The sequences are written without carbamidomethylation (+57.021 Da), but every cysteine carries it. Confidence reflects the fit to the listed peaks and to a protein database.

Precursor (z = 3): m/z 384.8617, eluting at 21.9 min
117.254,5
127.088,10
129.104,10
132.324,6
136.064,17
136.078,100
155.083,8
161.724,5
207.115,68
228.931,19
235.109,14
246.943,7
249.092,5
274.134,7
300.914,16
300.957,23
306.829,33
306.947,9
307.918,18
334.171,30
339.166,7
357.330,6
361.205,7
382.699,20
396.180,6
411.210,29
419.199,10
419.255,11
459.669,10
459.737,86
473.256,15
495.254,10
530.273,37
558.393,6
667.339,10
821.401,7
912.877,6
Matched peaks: 473.26 y4 | 530.27 y5 | 667.34 y6 | 334.17 y6(2+) | 382.70 y7(2+) | 821.40 y8 | 411.21 y8(2+) | 459.74 y9(2+) | 306.83 y9(3+) | 495.25 y10(2+) | 235.11 b2 | 207.12 a2 | 127.09 int(PG-CO) | 155.08 int(PG) | 136.08 Y immonium
Putative peptide: YAPGPHGPNSR - near certain
Modifications: none; Calculated mass: 1151.5472 Da; Mass error: +13.9 ppm; Matched intensity: 69%; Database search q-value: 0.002; Cleavage: one end was not made by the enzyme; Residues the ladder does not order: P8-R11

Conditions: The digestion used trypsin. Recorded with HCD fragmentation (instrument: Q Exactive HF-X).